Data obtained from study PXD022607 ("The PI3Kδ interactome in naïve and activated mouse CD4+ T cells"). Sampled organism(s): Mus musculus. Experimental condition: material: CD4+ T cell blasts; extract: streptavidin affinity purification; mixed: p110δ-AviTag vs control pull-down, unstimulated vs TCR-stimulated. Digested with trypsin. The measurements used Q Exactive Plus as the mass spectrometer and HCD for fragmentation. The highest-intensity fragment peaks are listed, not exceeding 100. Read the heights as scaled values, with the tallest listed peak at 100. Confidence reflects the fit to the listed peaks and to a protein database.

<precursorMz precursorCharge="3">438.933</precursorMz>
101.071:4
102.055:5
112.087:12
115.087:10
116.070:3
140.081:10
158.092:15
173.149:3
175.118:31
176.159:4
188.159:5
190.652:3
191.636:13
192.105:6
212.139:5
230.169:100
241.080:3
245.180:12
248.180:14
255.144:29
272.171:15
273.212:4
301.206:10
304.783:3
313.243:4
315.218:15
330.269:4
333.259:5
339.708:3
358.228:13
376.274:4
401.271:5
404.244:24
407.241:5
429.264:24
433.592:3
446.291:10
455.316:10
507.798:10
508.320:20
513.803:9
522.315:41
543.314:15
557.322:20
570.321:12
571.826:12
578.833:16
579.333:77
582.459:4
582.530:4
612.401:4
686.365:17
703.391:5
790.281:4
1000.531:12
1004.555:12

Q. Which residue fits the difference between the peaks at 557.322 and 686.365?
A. Observed 129.043, residue mass 129.043, matched to glutamate (E).

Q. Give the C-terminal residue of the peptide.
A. Arginine [R].

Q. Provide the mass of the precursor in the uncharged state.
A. The calculation (m/z − 1.00728) × 3 returns 1313.777 Da.

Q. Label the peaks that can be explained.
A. immonium Q (101.07), immonium E (102.06), immonium R-NH3 (112.09), y1-NH3 (158.09), y1 (175.12), whole tag (230.17), y2-NH3 (255.14), y2 (272.17), a1 (273.21), b1 (301.21), y3++ (315.22), b2 (358.23), a3 (401.27), b3 (429.26), y7++ (507.80), b6-NH3++ (513.80), b6++ (522.32), b4 (557.32), y3-NH3 (612.40), b5 (686.37)

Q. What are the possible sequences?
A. [+229.1629]-AGAQEK[+229.1629]PR (confidence 0.99)

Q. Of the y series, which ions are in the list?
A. y1, y2, y3 and y7.